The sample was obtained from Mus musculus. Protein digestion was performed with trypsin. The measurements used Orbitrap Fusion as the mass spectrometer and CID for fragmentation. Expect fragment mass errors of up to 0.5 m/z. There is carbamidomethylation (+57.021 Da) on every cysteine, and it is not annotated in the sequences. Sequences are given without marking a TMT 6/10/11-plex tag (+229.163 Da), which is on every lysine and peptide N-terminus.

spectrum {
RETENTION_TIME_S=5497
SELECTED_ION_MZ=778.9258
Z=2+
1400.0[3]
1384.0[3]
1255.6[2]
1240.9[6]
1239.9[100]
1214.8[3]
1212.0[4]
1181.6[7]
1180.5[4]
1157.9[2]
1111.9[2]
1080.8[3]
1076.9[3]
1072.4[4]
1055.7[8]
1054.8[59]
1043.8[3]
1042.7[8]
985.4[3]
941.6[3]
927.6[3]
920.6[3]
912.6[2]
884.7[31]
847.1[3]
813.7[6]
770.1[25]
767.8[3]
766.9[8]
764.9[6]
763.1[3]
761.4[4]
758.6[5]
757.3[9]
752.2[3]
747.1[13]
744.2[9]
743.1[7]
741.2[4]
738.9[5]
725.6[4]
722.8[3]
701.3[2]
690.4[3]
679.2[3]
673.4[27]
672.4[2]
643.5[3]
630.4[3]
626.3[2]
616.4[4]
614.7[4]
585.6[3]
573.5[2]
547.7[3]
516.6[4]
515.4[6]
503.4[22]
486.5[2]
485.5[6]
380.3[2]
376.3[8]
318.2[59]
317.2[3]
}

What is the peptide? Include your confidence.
{"IAATNLAGIGQPSD": "firm"}

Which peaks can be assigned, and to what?
m/z 318.2: y3
m/z 503.4: y5
m/z 616.4: y6
m/z 673.4: y7
m/z 1214.8: y13
m/z 485.5: b3
m/z 813.7: b6
m/z 884.7: b7
m/z 941.6: b8
m/z 1054.8: b9
m/z 1111.9: b10
m/z 1239.9: b11
m/z 770.1: precursor-18^2
m/z 486.5: b3 M+1
m/z 1240.9: b11 M+1

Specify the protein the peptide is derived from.
Myomesin 2 (Myom2, Q14BI5), residues 785 to 798.

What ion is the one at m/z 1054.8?
The signal at m/z 1054.8 is annotated b9: the first 9 residues (IAATNLAGI), charge 1+.

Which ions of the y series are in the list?
y3, y5, y6, y7 and y13.